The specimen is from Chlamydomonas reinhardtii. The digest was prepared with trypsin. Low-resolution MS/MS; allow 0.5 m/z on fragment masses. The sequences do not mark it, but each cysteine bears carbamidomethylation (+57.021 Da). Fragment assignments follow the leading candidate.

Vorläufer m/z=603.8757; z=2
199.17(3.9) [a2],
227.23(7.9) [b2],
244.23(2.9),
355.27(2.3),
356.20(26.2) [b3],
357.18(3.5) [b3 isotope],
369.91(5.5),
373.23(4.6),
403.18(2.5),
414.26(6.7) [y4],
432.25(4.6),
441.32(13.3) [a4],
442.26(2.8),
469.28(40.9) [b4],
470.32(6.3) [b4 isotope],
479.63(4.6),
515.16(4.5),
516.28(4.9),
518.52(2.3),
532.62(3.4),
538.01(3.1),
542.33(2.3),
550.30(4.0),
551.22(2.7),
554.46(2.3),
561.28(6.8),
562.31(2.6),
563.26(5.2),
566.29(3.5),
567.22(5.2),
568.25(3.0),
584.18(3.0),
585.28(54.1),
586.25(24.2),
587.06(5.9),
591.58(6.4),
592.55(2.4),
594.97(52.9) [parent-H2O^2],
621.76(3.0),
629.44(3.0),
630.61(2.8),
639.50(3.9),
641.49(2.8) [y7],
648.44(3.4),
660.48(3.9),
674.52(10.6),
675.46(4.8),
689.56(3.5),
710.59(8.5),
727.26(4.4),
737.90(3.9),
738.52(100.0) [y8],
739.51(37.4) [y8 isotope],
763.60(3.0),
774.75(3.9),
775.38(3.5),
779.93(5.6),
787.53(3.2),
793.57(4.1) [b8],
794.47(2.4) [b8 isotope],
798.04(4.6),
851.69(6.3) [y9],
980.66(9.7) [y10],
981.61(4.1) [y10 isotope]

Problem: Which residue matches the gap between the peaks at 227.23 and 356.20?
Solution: The peaks are 128.97 apart, matching glutamate (E) with residue mass 129.04.

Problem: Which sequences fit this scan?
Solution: LLEIPGAVPAVK
Est. probability: 98%

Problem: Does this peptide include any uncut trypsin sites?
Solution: There are none.

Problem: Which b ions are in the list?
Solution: b2, b3, b4 and b8.

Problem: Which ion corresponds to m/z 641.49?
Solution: The peak at m/z 641.49 comes from y7, that is, the last 7 residues (GAVPAVK), charge 1+.